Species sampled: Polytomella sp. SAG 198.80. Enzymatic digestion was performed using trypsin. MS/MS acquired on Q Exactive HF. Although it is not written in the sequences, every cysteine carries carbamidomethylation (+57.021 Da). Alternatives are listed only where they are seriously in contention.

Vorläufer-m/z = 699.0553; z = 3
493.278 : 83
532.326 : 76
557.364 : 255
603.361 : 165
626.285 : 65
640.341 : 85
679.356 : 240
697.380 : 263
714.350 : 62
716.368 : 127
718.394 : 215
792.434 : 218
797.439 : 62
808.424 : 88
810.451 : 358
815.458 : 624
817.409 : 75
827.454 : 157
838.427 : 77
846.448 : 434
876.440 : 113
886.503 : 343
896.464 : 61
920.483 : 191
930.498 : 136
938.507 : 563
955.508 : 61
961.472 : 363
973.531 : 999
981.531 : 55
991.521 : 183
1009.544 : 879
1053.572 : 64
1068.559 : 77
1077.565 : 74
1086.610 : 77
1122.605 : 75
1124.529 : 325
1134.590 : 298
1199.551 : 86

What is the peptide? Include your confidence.
ELIHFGLQAISAGSNPISIK (prob. 99%)

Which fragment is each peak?
557.364: y(5)+, 815.458: y(8)+, 886.503: y(9)+, 973.531: y(10)+, 1086.610: y(11)+, 493.278: b(4)+, 640.341: b(5)+, 810.451: b(7)+, 938.507: b(8)+, 1009.544: b(9)+, 797.439: y(8)-H2O+, 955.508: y(10)-H2O+, 679.356: b(6)-H2O+, 792.434: b(7)-H2O+, 920.483: b(8)-H2O+, 991.521: b(9)-H2O+

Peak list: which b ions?
b4, b5, b7, b8 and b9.

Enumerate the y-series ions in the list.
y5, y8, y9, y10 and y11.